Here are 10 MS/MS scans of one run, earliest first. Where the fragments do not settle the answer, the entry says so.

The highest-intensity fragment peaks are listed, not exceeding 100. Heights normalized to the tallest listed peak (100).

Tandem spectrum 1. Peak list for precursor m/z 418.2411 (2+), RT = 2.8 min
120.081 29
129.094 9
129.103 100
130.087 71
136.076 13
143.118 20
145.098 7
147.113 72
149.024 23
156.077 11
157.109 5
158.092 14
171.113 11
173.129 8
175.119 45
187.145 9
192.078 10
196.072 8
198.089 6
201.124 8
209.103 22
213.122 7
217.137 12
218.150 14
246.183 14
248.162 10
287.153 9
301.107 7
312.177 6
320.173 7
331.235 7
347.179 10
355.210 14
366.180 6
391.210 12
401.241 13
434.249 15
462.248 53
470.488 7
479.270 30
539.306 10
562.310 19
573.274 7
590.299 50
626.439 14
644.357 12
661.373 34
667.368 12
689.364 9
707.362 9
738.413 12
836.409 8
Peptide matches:
1. RYAAQVK	moderate
Peaks accounted for: 129.103 y1-H2O, 130.087 y1-NH3, 136.076 Y immonium, 147.113 y1, 246.183 y2, 320.173 b2, 391.210 b3, 434.249 a4, 462.248 b4, 562.310 a5, 573.274 b5-NH3, 590.299 b5, 689.364 b6

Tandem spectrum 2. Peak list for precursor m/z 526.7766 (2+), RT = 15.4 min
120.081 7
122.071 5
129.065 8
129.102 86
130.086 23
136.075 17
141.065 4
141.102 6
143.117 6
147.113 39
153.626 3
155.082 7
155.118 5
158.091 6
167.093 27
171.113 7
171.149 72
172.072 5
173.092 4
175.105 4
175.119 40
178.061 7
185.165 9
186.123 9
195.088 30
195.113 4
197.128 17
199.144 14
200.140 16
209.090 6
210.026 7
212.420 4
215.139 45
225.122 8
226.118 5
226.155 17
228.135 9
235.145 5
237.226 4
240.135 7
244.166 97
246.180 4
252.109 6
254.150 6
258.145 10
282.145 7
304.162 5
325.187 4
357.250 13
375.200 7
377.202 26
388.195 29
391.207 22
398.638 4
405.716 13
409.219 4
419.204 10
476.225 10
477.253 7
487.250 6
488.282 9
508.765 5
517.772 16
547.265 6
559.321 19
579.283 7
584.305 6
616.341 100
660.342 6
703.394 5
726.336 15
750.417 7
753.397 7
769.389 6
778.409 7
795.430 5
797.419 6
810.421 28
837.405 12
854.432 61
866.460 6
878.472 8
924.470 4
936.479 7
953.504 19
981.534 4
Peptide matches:
1. EIGHGALAER	very high
PTMs: none; Calculated monoisotopic mass: 1051.5411 Da; Residues the ladder does not order: E1-I2
Peaks accounted for: 158.091 y1-NH3, 175.119 y1, 215.139 a2, 225.122 b2-H2O, 252.109 GHG internal, 282.145 b3-H2O, 304.162 y2, 375.200 y3, 377.202 y7 2+, 405.716 y8 2+, 419.204 b4-H2O, 476.225 b5-H2O, 488.282 y4, 517.772 precursor-H2O 2+, 547.265 b6-H2O, 559.321 y5, 616.341 y6, 660.342 b7-H2O, 753.397 y7, 810.421 y8

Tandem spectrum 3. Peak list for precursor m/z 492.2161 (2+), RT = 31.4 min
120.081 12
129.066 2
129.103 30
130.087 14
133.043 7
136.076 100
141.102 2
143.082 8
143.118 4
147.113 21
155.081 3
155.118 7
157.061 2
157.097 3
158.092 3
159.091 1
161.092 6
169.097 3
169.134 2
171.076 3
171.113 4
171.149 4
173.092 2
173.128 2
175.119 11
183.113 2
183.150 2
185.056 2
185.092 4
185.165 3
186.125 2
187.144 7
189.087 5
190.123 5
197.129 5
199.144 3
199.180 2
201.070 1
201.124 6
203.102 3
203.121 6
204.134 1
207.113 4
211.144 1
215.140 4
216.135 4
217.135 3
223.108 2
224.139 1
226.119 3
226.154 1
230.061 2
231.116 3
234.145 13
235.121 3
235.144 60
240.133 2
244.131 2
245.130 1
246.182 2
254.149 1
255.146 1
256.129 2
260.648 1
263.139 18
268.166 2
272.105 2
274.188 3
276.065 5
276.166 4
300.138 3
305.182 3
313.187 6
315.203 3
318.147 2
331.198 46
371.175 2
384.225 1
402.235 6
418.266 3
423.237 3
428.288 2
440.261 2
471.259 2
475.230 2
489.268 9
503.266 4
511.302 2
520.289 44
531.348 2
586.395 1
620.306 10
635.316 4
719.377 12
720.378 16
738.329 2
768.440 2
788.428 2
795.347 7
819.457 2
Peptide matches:
1. STC(+57.02)DPFTR	high
PTMs: carbamidomethylation on C3; Calculated monoisotopic mass: 982.4178 Da; Residues the ladder does not order: S1-T2
Peaks accounted for: 120.081 F immonium, 133.043 C(cam) immonium, 158.092 y1-NH3, 161.092 a2, 171.076 b2-H2O, 175.119 y1, 189.087 b2, 260.648 y4 2+, 276.166 y2, 423.237 y3, 503.266 y4-NH3, 520.289 y4, 635.316 y5, 795.347 y6

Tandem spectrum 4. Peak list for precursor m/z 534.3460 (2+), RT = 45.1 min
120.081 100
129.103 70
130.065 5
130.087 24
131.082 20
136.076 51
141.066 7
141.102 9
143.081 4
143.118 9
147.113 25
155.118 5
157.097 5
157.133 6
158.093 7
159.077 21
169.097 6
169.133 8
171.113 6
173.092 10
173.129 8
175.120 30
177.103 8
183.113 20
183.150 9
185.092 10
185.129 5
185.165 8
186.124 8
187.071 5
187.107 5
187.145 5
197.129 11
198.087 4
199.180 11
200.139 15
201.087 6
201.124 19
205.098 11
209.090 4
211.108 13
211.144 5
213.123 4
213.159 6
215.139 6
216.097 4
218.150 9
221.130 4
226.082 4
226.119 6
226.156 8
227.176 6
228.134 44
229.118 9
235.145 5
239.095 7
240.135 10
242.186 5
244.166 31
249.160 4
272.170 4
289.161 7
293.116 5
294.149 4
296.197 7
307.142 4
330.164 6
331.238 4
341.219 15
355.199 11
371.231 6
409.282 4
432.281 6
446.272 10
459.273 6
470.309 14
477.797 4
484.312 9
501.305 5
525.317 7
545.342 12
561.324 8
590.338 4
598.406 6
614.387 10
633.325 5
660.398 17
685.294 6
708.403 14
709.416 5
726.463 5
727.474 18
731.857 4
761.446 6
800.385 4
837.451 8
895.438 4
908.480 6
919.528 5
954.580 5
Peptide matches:
1. LNIIIKEPK	high
PTMs: none; Calculated monoisotopic mass: 1066.6750 Da; Residues the ladder does not order: L1-N2, K6-E7
Peaks accounted for: 129.103 y1-H2O, 130.087 y1-NH3, 147.113 y1, 200.139 a2, 211.108 b2-NH3, 226.156 y2-H2O, 228.134 b2, 244.166 y2, 341.219 b3, 355.199 y3-H2O, 371.231 IKE internal, 484.312 IIKE internal, 501.305 y4, 614.387 y5, 727.474 y6

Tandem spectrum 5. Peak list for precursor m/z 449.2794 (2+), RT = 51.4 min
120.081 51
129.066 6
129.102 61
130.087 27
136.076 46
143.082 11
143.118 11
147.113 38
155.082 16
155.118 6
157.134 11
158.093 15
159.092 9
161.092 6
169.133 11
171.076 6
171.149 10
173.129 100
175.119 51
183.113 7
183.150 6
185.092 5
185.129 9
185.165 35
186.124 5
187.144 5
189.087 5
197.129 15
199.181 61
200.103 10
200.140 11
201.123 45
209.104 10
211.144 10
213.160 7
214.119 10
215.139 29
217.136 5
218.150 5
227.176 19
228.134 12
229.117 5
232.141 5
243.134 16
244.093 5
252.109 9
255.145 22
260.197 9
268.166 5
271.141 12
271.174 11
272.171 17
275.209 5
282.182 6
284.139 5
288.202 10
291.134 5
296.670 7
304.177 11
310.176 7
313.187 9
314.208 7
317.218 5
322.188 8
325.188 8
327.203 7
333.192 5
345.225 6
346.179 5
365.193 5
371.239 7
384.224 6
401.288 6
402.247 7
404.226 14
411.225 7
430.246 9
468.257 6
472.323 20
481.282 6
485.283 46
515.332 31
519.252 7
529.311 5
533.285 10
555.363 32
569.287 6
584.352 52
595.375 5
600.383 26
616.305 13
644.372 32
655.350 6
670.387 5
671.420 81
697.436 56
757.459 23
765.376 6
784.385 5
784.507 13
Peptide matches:
1. SLLVNVPR	high
PTMs: none; Calculated monoisotopic mass: 896.5444 Da; Residues the ladder does not order: S1-L2
Peaks accounted for: 158.093 y1-NH3, 173.129 a2, 175.119 y1, 183.113 b2-H2O, 201.123 b2, 255.145 y2-NH3, 272.171 y2, 313.187 VNV internal, 314.208 b3, 327.203 LVN internal, 371.239 y3, 468.257 y4-NH3, 485.283 y4, 584.352 y5, 697.436 y6

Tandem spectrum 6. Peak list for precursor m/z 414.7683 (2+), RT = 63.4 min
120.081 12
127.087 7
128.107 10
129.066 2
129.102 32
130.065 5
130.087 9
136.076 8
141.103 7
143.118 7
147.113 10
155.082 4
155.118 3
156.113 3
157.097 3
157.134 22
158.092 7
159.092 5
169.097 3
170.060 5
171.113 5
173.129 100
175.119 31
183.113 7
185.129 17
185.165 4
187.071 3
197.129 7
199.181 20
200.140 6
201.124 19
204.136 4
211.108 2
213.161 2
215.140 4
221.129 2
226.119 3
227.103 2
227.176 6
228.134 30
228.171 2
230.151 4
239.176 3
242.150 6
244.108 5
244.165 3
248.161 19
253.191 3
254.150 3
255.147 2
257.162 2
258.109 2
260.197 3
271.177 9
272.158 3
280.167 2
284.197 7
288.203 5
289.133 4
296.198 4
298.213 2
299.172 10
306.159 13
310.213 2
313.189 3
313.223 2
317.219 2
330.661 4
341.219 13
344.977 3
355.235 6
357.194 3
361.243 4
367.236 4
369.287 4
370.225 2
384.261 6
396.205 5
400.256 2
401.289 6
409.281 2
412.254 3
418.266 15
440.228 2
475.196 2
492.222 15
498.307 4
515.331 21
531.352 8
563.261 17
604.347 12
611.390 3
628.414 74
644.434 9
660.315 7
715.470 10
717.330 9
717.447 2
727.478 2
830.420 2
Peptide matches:
1. TVLNLLR	high
PTMs: none; Calculated monoisotopic mass: 827.5229 Da; Residues the ladder does not order: none
Peaks accounted for: 158.092 y1-NH3, 173.129 a2, 175.119 y1, 183.113 b2-H2O, 201.124 b2, 271.177 y2-NH3, 288.203 y2, 296.198 b3-H2O, 341.219 LNL internal, 384.261 y3-NH3, 401.289 y3, 498.307 y4-NH3, 515.331 y4, 611.390 y5-NH3, 628.414 y5, 727.478 y6

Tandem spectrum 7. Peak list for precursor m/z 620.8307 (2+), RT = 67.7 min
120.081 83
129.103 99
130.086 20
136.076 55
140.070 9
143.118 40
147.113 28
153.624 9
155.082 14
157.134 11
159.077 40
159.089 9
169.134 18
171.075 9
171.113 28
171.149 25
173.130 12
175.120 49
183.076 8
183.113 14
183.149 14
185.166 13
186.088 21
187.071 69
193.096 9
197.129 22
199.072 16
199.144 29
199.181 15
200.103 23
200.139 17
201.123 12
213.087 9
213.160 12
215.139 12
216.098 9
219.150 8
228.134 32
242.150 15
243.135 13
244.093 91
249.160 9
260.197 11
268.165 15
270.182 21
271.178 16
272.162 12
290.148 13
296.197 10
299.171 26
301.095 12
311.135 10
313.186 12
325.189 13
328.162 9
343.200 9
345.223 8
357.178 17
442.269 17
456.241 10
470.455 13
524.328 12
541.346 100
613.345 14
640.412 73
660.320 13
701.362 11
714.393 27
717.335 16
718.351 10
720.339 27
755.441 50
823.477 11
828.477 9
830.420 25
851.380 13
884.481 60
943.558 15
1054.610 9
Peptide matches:
1. DAGLEDVPVAVR	very high
PTMs: none; Calculated monoisotopic mass: 1239.6459 Da; Residues the ladder does not order: D1-A2, P8-V9, A10-V11
Peaks accounted for: 159.077 a2, 175.120 y1, 187.071 b2, 216.098 a3, 242.150 AGL internal, 244.093 b3, 268.165 PVA internal, 270.182 VAV internal, 296.197 VPV internal, 345.223 y3, 357.178 b4, 541.346 y5, 640.412 y6, 755.441 y7, 884.481 y8

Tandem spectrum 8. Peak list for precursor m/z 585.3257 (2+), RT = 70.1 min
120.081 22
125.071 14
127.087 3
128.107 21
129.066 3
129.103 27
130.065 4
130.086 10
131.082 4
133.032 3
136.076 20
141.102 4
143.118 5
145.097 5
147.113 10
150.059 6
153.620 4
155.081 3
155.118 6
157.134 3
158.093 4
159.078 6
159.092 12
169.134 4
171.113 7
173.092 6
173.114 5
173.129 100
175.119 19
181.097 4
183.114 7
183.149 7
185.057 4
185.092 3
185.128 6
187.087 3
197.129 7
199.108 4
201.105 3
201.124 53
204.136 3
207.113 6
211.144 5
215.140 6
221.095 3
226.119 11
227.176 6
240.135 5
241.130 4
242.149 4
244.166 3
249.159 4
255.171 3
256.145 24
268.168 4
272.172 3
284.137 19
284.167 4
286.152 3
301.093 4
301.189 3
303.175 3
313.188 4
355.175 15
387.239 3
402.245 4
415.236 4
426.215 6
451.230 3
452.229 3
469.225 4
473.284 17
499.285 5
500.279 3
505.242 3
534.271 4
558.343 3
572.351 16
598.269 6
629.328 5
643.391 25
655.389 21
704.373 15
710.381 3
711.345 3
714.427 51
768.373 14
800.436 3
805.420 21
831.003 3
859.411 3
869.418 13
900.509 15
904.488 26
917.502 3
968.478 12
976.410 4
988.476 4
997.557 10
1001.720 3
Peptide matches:
1. ATPWGVVGVAGR	high
PTMs: none; Calculated monoisotopic mass: 1168.6353 Da; Residues the ladder does not order: A1-T2, G5-V6, V7-G8, A10-G11
Peaks accounted for: 145.097 a2, 155.081 b2-H2O, 158.093 y1-NH3, 159.092 W immonium, 173.092 b2, 175.119 y1, 242.149 a3, 286.152 y3-NH3, 303.175 y3, 402.245 y4, 499.285 y10 2+, 558.343 y6, 714.427 y8, 900.509 y9, 997.557 y10

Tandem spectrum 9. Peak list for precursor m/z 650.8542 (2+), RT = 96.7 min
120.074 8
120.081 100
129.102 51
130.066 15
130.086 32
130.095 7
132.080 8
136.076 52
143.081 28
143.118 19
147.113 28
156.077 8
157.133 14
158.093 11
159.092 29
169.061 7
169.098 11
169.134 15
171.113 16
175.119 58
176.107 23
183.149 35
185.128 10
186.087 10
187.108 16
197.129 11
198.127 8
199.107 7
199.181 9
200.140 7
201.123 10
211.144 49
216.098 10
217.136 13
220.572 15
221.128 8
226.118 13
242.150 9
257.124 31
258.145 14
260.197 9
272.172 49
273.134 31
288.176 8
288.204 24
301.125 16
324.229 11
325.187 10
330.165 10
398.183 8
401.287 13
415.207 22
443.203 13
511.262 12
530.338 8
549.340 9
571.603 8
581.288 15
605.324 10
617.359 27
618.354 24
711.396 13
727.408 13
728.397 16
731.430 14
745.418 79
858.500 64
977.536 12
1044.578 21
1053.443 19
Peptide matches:
1. AANWVQTELLR	high
PTMs: none; Calculated monoisotopic mass: 1299.6935 Da; Residues the ladder does not order: V5-T7
Peaks accounted for: 143.081 b2, 158.093 y1-NH3, 159.092 W immonium, 175.119 y1, 257.124 b3, 288.204 y2, 401.287 y3, 415.207 a4, 443.203 b4, 530.338 y4, 858.500 y7, 1044.578 y8

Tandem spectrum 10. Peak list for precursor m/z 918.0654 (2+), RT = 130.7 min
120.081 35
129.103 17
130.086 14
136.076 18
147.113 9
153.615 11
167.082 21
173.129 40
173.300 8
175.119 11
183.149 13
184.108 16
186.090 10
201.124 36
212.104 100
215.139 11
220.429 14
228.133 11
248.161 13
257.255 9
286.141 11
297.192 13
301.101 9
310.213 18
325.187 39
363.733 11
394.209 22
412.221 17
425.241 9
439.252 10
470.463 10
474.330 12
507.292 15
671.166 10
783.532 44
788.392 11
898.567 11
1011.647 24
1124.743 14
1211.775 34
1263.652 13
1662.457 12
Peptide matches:
1. SLVPNISIIDPLVLLTK	very high
PTMs: none; Calculated monoisotopic mass: 1834.1179 Da; Residues the ladder does not order: S1-L2, V3-I6, S7-I8, P11-V13
Peaks accounted for: 129.103 y1-H2O, 130.086 y1-NH3, 147.113 y1, 173.129 a2, 201.124 b2, 248.161 y2, 310.213 LVP internal, 325.187 PNI internal, 412.221 PNIS internal, 425.241 DPLV internal, 474.330 y4, 783.532 y7, 898.567 y8, 1011.647 y9, 1211.775 y11

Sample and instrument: Digestion enzyme: trypsin. Mass spectrometer: Q Exactive. Fragmentation method: HCD.